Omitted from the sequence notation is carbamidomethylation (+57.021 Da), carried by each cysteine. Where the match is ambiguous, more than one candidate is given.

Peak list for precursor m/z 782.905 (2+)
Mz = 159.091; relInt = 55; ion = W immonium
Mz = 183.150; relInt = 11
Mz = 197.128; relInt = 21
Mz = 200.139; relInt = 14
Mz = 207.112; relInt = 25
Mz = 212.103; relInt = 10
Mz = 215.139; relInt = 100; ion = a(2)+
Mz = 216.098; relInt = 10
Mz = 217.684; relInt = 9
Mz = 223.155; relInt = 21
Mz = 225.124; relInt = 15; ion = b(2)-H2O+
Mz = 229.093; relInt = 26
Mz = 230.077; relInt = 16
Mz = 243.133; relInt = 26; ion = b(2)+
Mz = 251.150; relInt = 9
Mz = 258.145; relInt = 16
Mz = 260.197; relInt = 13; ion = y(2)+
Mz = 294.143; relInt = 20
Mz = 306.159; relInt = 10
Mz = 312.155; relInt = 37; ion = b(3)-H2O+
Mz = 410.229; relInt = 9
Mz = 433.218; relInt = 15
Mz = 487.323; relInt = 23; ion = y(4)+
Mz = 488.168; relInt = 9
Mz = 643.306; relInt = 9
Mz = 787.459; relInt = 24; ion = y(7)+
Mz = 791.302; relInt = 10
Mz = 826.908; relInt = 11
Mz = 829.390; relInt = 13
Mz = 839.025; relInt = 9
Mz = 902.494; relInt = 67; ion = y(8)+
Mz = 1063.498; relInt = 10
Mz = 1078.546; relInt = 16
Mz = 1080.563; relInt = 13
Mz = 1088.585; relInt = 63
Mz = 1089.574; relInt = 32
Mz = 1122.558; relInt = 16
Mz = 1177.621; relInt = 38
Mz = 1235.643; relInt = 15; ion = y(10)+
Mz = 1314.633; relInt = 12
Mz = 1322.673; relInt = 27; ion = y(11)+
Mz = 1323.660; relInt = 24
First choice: EISFWDSNVNLIK
Confidence in the match: 99%
Close rivals: none in contention
Elemental formula: C72H109N17O22; Calculated monoisotopic mass: 1563.7933 Da; Measured neutral mass: 1563.795 Da; Residues whose order the peaks leave open: E1-I2, F4-W5, S7-V9, N10-L11, I12-K13

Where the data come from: Sample conditions: organism: Plasmodium falciparum; strain: NF54; extract: streptavidin pull-down of biotinylated proteins; method: nanoLC-MS/MS Orbitrap Exploris 480 DDA positive mode. Enzyme: trypsin. Method used for fragmentation: HCD.